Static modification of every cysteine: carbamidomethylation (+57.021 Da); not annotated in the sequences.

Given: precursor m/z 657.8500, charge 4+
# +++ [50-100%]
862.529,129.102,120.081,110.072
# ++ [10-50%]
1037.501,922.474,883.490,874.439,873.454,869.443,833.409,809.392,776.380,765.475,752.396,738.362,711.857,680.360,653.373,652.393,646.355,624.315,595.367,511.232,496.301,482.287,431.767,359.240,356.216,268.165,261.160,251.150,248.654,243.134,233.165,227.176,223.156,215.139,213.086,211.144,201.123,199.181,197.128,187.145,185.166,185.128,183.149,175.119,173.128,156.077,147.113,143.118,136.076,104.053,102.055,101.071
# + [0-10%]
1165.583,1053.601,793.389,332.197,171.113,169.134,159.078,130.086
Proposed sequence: HLMELNALDKQEELTPLGVHLAR with an M+1 precursor
Reliability: 80%
Other possibilities: HLMELNALDKQ[+0.9840]EELTPLGVHLAR (10%)
The extra dalton could be deamidation or an isotope peak.
From protein: ATP-dependent DNA/RNA helicase DHX36 (DHX36, Q9H2U1)
Identified fragments for the leading candidate: 110.07 -> imm. H | 862.53 -> y8+ | 251.15 -> b2+ | 431.77 -> y8++ | 652.39 -> y6+ | 496.30 -> y4+ | 223.16 -> a2+ | 215.14 -> internal LT | 102.06 -> imm. E | 183.15 -> internal PL-CO | 143.12 -> internal LG-CO | 765.48 -> y7+ | 175.12 -> y1+ | 809.39 -> b7+ | 268.17 -> internal PLG | 248.65 -> y4++ | 197.13 -> internal LT-H2O | 101.07 -> imm. Q | 211.14 -> internal PL | 738.36 -> b6+ | 922.47 -> b8+ | 359.24 -> y3+ | 624.32 -> b5+ | 1037.50 -> b9+ | 185.13 -> internal AL | 243.13 -> internal EL | 511.23 -> b4+ | 187.15 -> internal LT-CO | 776.38 -> b13++ | 874.44 -> b15-H2O++ | 482.29 -> y9++ | 595.37 -> y5+ | 104.05 -> imm. M | 711.86 -> b12++ | 171.11 -> internal LG | 1165.58 -> b10+

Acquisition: Species of origin: Homo sapiens. Experimental condition: material: formalin-fixed paraffin-embedded tumor tissue; clinical group: diffuse large B-cell lymphoma; mixed: patient tumor and super-SILAC cell line standard; extract: tryptic peptides, strong anion exchange fractionation. The protease used was trypsin. Method used for fragmentation: HCD.